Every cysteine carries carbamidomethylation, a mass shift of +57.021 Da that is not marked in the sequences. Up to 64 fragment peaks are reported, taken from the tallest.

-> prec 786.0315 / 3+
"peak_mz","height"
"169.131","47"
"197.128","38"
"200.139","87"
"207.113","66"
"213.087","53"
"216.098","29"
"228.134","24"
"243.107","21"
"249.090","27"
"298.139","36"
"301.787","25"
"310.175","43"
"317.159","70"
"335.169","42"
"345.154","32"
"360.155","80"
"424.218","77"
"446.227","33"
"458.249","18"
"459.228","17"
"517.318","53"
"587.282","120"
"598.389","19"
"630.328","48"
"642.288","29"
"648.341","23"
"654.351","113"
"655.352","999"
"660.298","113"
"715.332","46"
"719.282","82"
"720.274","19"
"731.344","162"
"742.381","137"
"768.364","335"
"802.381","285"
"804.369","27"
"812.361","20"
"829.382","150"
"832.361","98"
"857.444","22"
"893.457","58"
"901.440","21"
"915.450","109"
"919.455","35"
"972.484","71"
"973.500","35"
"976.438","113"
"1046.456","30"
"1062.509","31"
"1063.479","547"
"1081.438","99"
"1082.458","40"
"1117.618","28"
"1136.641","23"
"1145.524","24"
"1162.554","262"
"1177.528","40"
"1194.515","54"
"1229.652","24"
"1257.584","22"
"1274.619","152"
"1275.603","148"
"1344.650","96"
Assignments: b3 = 216.098 | internal PAE = 298.139 | y2 = 310.175 | b4-H2O = 345.154 | y3 = 424.218 | y4 = 587.282 | b7-H2O = 642.288 | b7 = 660.298 | y5 = 715.332 | internal PAEFCN = 719.282 | y6-NH3 = 812.361 | y6 = 829.382 | y8-NH3 = 1046.456 | y8 = 1063.479 | b10 = 1081.438 | y9-NH3 = 1145.524 | y9 = 1162.554 | b11 = 1194.515
Proposed peptide: AGSFPAEFCNIVSFNQYNYK
P(correct): 99%
Close rivals: none found
Modified residues: only the fixed ones
Calculated mass: 2355.0630 Da
Mass error: +4.1 ppm
Explained intensity: 31%
Backbone bonds with an ion: 10 of 19
From protein: Piwi domain-containing protein (SMACR_08605, A0A8S8ZP79)
Taxon: Sordaria macrospora
Precursor neutral mass: 2355.073 Da
Order not shown by the fragments: A1-S3, F4-E7, F8-N10, S13-F14, Y19-K20
Further peaks fit a co-eluting peptide: M[Oxidation]TPLPSIYYPDFIAANQENR [z=3] - b2 = 249.090 | b4 = 459.228 | y6 = 731.344 | y7 = 802.381 | b8 = 919.455

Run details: Organism: Sordaria macrospora. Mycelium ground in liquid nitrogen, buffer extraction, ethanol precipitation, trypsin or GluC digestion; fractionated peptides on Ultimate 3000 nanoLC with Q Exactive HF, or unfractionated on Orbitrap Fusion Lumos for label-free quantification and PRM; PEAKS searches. Sample details: strain: R19027 (wild type); genotype: wild type; genome: PRJNA391581; material: mycelium; time: 7 days; medium: BMM liquid medium; method: trypsin digestion, pH 8. The proteins underwent trypsin digestion.